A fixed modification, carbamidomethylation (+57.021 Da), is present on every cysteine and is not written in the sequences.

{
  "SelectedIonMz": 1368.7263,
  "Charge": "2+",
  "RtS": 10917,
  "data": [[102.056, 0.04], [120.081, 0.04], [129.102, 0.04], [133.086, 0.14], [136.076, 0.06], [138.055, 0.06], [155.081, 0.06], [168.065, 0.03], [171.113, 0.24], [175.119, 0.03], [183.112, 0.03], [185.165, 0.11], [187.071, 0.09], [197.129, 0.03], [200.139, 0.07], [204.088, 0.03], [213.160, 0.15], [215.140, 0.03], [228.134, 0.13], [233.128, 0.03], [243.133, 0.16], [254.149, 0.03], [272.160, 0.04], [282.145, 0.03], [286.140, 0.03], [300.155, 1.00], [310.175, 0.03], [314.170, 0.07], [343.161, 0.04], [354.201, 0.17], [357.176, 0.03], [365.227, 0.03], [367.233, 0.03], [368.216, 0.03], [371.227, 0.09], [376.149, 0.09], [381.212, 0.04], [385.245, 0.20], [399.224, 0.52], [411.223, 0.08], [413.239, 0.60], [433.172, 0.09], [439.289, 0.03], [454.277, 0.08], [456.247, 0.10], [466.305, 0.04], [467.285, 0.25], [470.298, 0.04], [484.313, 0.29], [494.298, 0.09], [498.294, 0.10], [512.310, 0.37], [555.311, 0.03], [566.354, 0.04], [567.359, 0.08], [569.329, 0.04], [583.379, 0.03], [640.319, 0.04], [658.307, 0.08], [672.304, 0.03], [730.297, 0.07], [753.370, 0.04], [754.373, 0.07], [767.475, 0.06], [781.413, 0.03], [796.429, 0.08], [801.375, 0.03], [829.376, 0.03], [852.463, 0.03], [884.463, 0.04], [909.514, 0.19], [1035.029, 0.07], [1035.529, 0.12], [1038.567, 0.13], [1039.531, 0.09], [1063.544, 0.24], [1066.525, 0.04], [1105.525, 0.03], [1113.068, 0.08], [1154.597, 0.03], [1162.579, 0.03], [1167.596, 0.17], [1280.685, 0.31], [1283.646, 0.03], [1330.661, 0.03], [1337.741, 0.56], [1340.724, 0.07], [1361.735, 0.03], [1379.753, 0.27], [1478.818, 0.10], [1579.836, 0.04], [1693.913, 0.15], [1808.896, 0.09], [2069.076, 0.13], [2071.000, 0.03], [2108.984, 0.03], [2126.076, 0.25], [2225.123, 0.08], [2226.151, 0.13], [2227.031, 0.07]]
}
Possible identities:
- LGELVVGPYDNTVVLEELRAGTTYK	99%
Chemical formula: C123H198N30O40; Precursor mass error: -0.0 ppm; Share of listed intensity explained: 62%; Species: Homo sapiens; Observed mass: 2735.438 Da; Residues whose order the peaks leave open: L1-G2, P8-D10, N11-T12, R19-T22, Y24-K25
Annotated peaks: E immonium 102.06, y1-H2O 129.10, Y immonium 136.08, internal-GP 155.08, b2 171.11, internal-LV-CO 185.17, internal-GE 187.07, internal-LV 213.16, internal-EL-CO 215.14, internal-EL 243.13, internal-VGP 254.15, a3 272.16, b3-H2O 282.15, b3 300.16, y2 310.18, internal-PYD 376.15, a4 385.25, internal-GELV 399.22, y3 411.22, b4 413.24, internal-GPYD 433.17, a5 484.31, b5-H2O 494.30, b5 512.31, y7 796.43, y8 909.51, y18^2 1035.03, y18^2 isotope 1035.53, y9 1038.57, y19^2 1063.54, y20^2 1113.07, y10 1167.60, y11 1280.69, y12-H2O 1361.74, y12 1379.75, y13 1478.82, y15 1693.91, y19 2126.08, y20 2225.12

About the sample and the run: The sample originates from Homo sapiens. Conditions of this sample: material: breast tumour tissue (FFPE) spiked with super-SILAC mix. The peptides result from digestion with trypsin. The fragmentation method was HCD.